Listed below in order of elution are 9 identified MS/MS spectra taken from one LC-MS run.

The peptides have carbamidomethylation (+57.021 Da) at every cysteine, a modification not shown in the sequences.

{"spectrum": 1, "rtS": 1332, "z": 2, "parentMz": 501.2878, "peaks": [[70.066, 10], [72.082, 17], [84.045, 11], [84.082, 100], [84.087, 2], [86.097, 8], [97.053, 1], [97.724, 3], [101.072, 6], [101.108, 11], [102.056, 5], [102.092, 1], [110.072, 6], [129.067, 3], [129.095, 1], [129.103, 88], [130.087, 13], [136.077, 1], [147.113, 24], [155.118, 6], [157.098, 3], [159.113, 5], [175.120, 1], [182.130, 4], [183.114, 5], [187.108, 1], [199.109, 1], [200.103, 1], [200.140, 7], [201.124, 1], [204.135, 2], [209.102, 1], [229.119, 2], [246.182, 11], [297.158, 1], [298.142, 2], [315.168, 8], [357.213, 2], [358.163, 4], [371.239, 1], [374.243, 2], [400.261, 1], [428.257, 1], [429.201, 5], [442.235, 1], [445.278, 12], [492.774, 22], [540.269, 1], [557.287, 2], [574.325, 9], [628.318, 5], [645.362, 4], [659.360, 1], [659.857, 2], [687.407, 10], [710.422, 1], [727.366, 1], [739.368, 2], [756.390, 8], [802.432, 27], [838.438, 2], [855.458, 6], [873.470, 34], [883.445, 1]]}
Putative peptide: KADLEAQVK
Estimated confidence: 0.99
Alternative assignments: nothing close
Mods: none | Calculated mass: 1000.5553 Da | Source protein: Myosin motor domain-containing protein (NEMVEDRAFT_v1g60683, A7RUF8) | Stretches of unproven order: none
Assigned peaks:
147.11	y1
246.18	y2
374.24	y3
445.28	y4
574.33	y5
687.41	y6
802.43	y7
873.47	y8
200.14	b2
315.17	b3
756.39	b7
855.46	b8
129.10	y1-18
130.09	y1-17
357.21	y3-17
182.13	b2-18
183.11	b2-17
297.16	b3-18
298.14	b3-17
540.27	b5-17
739.37	b7-17
838.44	b8-17
101.11	a1
492.77	precursor-17^2+
200.10	internal-AQ
201.12	internal-DL-28
229.12	internal-DL
358.16	internal-DLE
429.20	internal-ADLE
72.08	immonium V
84.05	immonium E-18
84.08	immonium K-17
86.10	immonium L/I
101.07	immonium Q
102.06	immonium E

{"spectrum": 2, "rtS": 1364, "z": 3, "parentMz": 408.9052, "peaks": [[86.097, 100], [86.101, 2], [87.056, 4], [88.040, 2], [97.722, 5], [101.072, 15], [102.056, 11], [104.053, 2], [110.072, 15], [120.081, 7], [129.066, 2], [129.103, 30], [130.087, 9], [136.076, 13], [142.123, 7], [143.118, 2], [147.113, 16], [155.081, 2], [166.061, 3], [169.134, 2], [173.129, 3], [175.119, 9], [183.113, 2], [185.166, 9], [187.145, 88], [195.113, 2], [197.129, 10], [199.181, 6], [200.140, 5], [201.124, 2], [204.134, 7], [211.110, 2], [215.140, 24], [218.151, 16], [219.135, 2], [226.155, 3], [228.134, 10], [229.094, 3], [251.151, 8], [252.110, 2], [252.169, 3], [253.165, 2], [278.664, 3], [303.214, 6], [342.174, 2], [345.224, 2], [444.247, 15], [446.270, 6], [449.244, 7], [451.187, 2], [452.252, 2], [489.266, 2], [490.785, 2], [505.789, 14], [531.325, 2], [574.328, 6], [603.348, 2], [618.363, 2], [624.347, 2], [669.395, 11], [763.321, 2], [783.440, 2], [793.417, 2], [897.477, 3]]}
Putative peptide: TIINNPKPEAK
Estimated confidence: 0.99
Alternative assignments: nothing close
Mods: none | Calculated mass: 1223.6874 Da | Source protein: Hsp90 chaperone protein kinase-targeting subunit (NEMVEDRAFT_v1g208718, A7S970) | Stretches of unproven order: T1-I2, P6-K7, P8-E9
Assigned peaks:
147.11	y1
218.15	y2
444.25	y4
669.40	y6
783.44	y7
897.48	y8
449.24	y8^2+
505.79	y9^2+
215.14	b2
129.10	y1-18
130.09	y1-17
200.14	y2-18
201.12	y2-17
197.13	b2-18
187.15	a2
226.16	internal-PK
228.13	internal-IN
229.09	internal-NN
452.25	internal-PKPE
86.10	immonium L/I
87.06	immonium N
102.06	immonium E

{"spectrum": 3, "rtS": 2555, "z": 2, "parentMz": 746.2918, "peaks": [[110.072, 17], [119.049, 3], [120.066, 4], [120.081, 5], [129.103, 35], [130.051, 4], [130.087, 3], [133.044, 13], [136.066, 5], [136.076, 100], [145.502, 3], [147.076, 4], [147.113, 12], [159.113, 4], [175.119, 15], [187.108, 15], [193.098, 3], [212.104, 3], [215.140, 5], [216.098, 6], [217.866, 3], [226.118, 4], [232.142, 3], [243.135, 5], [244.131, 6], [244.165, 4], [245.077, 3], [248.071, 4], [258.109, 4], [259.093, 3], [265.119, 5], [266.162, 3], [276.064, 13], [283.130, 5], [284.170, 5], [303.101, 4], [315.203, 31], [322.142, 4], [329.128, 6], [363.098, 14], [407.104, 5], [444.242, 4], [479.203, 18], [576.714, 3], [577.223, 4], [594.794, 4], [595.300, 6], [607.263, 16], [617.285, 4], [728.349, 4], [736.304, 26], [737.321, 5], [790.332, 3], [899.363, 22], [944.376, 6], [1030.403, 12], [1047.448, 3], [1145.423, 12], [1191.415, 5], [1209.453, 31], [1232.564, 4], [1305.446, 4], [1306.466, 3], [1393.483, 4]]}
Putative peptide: VSCDMYEQGSCR
Estimated confidence: 0.99
Alternative assignments: nothing close
Mods: only the fixed ones | Calculated mass: 1490.5588 Da | Source protein: Fe2OG dioxygenase domain-containing protein (NEMVEDRAFT_v1g238375, A7RHU1) | Stretches of unproven order: V1-S2, G9-C11
Assigned peaks:
175.12	y1
479.20	y4
607.26	y5
736.30	y6
899.36	y7
1030.40	y8
1145.42	y9
1305.45	y10
187.11	b2
329.13	b3-18
159.11	a2
248.07	internal-SC
258.11	internal-EQ
276.06	internal-CD
363.10	internal-SCD
407.10	internal-CDM
133.04	immonium C(cam)
136.08	immonium Y

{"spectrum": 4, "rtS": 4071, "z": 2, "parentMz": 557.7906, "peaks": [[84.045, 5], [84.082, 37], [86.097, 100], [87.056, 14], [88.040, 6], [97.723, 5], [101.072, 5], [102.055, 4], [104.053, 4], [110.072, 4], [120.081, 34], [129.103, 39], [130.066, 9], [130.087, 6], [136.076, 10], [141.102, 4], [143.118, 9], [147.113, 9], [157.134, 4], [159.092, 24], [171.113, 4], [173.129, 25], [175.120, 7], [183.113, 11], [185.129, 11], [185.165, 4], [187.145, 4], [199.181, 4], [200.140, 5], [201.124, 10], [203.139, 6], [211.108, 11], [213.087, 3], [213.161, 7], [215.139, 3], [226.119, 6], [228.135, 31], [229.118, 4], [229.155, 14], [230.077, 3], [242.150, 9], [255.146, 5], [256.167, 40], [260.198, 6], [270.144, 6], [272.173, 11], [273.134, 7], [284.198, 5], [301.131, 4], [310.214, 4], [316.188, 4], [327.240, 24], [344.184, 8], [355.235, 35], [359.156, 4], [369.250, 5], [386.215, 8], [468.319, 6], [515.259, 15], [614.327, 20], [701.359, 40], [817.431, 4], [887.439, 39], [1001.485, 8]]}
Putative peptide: INWSVENPR
Estimated confidence: 0.99
Alternative assignments: nothing close
Mods: none | Calculated mass: 1113.5567 Da | Source protein: Staphylococcal nuclease domain-containing protein 1 (NEMVEDRAFT_v1g183195, A7RXU0) | Stretches of unproven order: none
Assigned peaks:
175.12	y1
272.17	y2
386.22	y3
515.26	y4
614.33	y5
701.36	y6
887.44	y7
1001.49	y8
228.14	b2
255.15	y2-17
211.11	b2-17
200.14	a2
84.05	immonium E-18
86.10	immonium L/I
87.06	immonium N
102.06	immonium E
159.09	immonium W

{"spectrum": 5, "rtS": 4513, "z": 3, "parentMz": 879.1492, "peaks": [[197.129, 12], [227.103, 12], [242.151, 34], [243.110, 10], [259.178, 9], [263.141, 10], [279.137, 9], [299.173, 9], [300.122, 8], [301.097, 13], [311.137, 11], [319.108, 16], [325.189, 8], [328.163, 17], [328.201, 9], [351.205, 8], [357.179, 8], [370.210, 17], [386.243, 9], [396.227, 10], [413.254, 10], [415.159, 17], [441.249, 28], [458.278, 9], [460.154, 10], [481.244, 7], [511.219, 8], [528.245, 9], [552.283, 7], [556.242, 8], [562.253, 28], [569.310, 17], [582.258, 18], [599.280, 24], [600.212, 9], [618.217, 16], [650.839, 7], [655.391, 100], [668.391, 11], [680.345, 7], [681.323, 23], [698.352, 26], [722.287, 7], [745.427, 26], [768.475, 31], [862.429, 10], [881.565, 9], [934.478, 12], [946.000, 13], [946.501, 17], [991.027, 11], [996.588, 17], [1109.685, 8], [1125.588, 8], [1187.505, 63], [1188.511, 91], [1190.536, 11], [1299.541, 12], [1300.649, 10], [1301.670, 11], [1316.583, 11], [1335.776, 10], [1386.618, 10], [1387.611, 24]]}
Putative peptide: KKEPYVPNTENPELDILPTGRPK
Estimated confidence: 0.90
Alternative assignments: nothing close
Mods: none | Calculated mass: 2634.4017 Da | Source protein: deoxyhypusine synthase (NEMVEDRAFT_v1g172583, A7SNR4) | Stretches of unproven order: K1-E3, Y5-V6, P7-N11, P12-E13, P18-K23
Assigned peaks:
655.39	y6
328.20	y6^2+
768.48	y7
881.57	y8
996.59	y9
1109.69	y10
1335.78	y12
668.39	y12^2+
946.00	y17^2+
1125.59	y20^2+
386.24	b3
242.15	b4^2+
745.43	b6
1300.65	b11
650.84	b11^2+
934.48	b16^2+
991.03	b17^2+
556.24	internal-PNTEN
946.50	y17^2+ M+1

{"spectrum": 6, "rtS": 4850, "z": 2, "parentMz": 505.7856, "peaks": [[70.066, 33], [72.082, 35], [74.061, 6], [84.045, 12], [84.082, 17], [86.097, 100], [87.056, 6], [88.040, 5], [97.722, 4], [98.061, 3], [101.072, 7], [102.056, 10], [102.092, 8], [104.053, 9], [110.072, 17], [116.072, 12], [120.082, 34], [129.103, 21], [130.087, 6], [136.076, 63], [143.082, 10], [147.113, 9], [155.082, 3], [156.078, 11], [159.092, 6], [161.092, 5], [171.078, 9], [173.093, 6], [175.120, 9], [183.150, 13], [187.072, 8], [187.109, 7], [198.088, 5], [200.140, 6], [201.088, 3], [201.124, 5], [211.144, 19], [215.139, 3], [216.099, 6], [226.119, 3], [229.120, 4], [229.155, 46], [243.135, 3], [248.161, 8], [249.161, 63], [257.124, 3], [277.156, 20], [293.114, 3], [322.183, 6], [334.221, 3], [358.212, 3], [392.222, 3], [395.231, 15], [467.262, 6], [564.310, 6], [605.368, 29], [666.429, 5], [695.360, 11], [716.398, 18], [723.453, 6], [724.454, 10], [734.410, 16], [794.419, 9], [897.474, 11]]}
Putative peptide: LYEPIFTK
Estimated confidence: 0.99
Alternative assignments: nothing close
Mods: none | Calculated mass: 1009.5484 Da | Source protein: Aminopeptidase (NEMVEDRAFT_v1g240852, A7RUV9) | Stretches of unproven order: P4-I5
Assigned peaks:
147.11	y1
248.16	y2
395.23	y3
605.37	y5
734.41	y6
897.47	y7
277.16	b2
129.10	y1-18
130.09	y1-17
716.40	y6-18
249.16	a2
183.15	internal-PI-28
211.14	internal-PI
293.11	internal-YE
358.21	internal-PIF
70.07	immonium P
74.06	immonium T
84.05	immonium E-18
84.08	immonium K-17
86.10	immonium L/I
102.06	immonium E
120.08	immonium F
136.08	immonium Y

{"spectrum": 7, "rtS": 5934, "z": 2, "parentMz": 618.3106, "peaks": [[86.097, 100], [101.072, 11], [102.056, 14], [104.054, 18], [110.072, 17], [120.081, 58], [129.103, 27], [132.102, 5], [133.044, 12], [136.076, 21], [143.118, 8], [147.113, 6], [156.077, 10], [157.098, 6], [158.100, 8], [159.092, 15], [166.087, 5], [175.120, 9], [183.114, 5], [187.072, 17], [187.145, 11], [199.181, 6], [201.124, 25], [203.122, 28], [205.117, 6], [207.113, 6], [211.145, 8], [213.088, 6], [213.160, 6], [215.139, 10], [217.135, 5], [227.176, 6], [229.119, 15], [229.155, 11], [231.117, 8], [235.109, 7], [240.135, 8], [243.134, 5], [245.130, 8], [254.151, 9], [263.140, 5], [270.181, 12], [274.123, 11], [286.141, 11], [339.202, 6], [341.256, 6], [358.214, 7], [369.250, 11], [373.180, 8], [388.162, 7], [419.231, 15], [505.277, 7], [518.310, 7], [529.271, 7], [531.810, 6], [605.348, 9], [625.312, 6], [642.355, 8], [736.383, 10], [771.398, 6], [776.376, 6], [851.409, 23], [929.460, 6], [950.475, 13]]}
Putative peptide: EGVVDMSPFVR
Estimated confidence: 0.99
Alternative assignments: nothing close
Mods: none | Calculated mass: 1234.6016 Da | Stretches of unproven order: E1-G2, P8-V10
Assigned peaks:
175.12	y1
518.31	y4
605.35	y5
736.38	y6
851.41	y7
950.48	y8
187.07	b2
286.14	b3
102.06	a1
104.05	immonium M
120.08	immonium F

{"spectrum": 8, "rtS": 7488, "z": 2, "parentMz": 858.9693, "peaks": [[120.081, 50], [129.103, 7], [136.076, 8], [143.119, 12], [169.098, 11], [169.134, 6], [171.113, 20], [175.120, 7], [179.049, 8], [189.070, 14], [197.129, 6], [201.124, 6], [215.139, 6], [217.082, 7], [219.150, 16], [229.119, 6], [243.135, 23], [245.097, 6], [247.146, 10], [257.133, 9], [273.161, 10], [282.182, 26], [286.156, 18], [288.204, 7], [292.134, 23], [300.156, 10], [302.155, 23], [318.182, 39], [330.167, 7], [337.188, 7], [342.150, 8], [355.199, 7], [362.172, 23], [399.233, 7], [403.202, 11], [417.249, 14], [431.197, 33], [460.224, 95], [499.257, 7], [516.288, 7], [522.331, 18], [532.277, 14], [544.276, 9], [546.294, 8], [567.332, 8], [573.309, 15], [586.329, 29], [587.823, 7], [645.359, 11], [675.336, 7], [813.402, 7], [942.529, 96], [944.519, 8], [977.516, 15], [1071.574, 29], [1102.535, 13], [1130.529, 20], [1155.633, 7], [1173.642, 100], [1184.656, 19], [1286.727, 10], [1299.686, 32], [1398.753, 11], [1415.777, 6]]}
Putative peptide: GMIELPVGTELTDLTK
Estimated confidence: 0.90
Alternative assignments: nothing close
Mods: none | Calculated mass: 1715.9015 Da | Source protein: non-specific serine/threonine protein kinase (NEMVEDRAFT_v1g12051, A7SXP0) | Stretches of unproven order: G1-M2, P6-V7, G8-K16
Assigned peaks:
977.52	y9
1173.64	y11
1286.73	y12
1415.78	y13
189.07	b2
302.16	b3
431.20	b4
129.10	y1-18
1155.63	y11-18
1398.75	y13-17
403.20	a4
330.17	internal-LTD
355.20	internal-PVGT
Likely also present: AVFVDLEPTVIDEIR [z=2] - b2 171.11, y1 175.12, y2 288.20, b3 318.18, b4 417.25, b5 532.28, b6 645.36, y8 942.53, b10 1071.57, b11 1184.66, b12 1299.69

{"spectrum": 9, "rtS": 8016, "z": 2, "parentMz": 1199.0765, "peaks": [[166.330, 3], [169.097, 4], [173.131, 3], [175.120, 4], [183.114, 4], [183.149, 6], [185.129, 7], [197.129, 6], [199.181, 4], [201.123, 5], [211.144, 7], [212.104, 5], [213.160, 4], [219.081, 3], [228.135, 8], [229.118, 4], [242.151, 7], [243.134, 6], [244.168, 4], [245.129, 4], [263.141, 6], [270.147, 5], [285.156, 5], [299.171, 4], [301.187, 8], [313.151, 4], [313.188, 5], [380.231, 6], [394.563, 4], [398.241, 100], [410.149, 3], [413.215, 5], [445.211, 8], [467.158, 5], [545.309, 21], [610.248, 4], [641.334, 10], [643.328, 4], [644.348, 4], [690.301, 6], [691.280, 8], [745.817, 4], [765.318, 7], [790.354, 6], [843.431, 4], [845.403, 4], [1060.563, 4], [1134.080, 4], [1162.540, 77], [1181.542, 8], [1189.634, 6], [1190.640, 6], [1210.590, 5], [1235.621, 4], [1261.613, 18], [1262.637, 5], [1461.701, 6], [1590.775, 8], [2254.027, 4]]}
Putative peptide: QLGYMDVESLVPCCSIFPPGK
Estimated confidence: 0.90
Alternative assignments: nothing close
Mods: only the fixed ones | Calculated mass: 2396.1215 Da | Source protein: SRCR domain-containing protein (NEMVEDRAFT_v1g114476, A7SDU8) | Stretches of unproven order: Q1-L2, Y4-V7, S9-L10, P12-I16, P19-K21
Assigned peaks:
301.19	y3
398.24	y4
545.31	y5
1162.54	y10
1261.61	y11
1461.70	y13
1590.78	y14
242.15	b2
299.17	b3
1235.62	b11
380.23	y4-18
445.21	b4-17
690.30	b6-18
691.28	b6-17
790.35	b7-17
183.11	internal-SL-18
197.13	internal-VP
201.12	internal-SL
213.16	internal-LV
229.12	internal-VE
245.13	internal-FP
467.16	internal-GYMD

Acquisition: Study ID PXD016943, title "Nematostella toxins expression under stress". Sample origin: Nematostella vectensis. The protein sample was treated with trypsin for digestion. Instrument: Q Exactive; fragmentation: HCD.